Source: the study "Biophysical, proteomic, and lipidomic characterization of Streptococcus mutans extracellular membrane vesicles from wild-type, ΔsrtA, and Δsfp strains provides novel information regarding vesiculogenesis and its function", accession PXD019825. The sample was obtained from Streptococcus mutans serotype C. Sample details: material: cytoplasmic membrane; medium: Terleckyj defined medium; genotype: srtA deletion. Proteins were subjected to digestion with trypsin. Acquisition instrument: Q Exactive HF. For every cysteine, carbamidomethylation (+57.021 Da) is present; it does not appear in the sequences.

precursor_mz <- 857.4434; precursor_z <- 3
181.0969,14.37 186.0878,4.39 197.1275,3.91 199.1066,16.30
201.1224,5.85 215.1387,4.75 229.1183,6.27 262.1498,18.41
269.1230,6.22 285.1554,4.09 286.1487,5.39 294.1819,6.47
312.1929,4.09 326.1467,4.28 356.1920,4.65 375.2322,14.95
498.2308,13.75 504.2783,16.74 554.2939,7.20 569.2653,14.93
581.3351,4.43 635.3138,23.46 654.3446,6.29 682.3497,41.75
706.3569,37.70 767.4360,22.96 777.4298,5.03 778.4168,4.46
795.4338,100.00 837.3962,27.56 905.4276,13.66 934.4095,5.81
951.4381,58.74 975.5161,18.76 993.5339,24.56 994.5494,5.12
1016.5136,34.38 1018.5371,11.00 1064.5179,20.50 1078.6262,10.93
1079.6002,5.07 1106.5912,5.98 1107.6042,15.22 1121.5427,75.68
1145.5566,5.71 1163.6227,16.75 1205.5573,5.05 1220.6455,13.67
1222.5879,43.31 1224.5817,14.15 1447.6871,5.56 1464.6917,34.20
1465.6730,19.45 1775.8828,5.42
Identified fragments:
mz,ion
262.1498,y2 +SR
375.2322,y3 +L
504.2783,y4 +E
635.3138,y5 +M
706.3569,y6 +A
837.3962,y7 +M
951.4381,y8 +N
1064.5179,y9 +L
1121.5427,y10 +G
1222.5879,y11 +T
1464.6917,y14 +GGQ
1775.8828,y17 +PTL
286.1487,b2 +ER
498.2308,b4 +PD
569.2653,b5 +A
682.3497,b6 +I
795.4338,b7 +L
993.5339,b9 +PT
1163.6227,b11 +LG
1220.6455,b12 +G
934.4095,y8-NH3
1205.5573,y11-NH3
1447.6871,y14-NH3
269.1230,b2-NH3
777.4298,b7-H2O
778.4168,b7-NH3
975.5161,b9-H2O
767.4360,a7
181.0969,int(PT-H2O)
186.0878,int(GQ)
197.1275,int(TL-H2O)
199.1066,int(PT)
201.1224,int(LS)
215.1387,int(TL)
285.1554,int(GLN)
294.1819,int(LPT-H2O)
312.1929,int(LPT)
356.1920,int(LGGQ)
554.2939,int(PTLGGQ)
Top candidate: ERPDAILPTLGGQTGLNMAMELSR
Confidence in the match: confident, 99%
Mods: none
Chemical formula: C108H184N32O36S2
Monoisotopic mass: 2569.2992 Da
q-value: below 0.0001
Species: Streptococcus mutans
Neutral mass: 2569.308 Da